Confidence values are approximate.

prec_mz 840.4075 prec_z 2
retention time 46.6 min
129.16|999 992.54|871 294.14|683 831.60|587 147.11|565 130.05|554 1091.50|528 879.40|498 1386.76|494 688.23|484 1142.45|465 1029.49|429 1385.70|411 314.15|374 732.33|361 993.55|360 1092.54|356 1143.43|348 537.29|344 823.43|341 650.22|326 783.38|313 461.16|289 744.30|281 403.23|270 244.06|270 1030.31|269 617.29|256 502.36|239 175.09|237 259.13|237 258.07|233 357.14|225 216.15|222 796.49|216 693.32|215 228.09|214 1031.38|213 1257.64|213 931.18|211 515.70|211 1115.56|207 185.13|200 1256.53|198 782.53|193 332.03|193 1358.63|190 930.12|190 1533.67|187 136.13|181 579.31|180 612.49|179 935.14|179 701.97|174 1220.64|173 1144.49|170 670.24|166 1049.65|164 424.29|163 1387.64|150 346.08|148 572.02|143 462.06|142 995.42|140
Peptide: DSEEKVLFDDVGQAK
Conf.: very strong, 99%
PTMs: none; Calculated monoisotopic mass: 1678.8050 Da; Error: -2.7 ppm; Bonds covered: 11 of 14; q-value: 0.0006; Precursor neutral mass: 1678.800 Da
Fragment assignments: y1-H2O = 129.16, y1 = 147.11, a2 = 175.09, b2-H2O = 185.13, b3-H2O = 314.15, b3 = 332.03, y3 = 346.08, y4 = 403.23, b4 = 461.16, y5 = 502.36, y6 = 617.29, b6-H2O = 670.24, b6 = 688.23, y7 = 732.33, b7-H2O or y14^2 = 783.38, parent-H2O^2 = 831.60, y8 = 879.40, y9 = 992.54, y9 M+1 = 993.55, y10 = 1091.50, y10 M+1 = 1092.54, b14 = 1533.67

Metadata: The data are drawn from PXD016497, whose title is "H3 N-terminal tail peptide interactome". The sample analysed here came from Xenopus laevis. Conditions of this sample: material: egg extract; extract: biotinylated H3.3 N-terminal tail peptide pull-down, streptavidin beads. Digested with trypsin. How were the spectra acquired? On Orbitrap Fusion, using HCD. Low-resolution MS/MS; allow 0.5 m/z on fragment masses.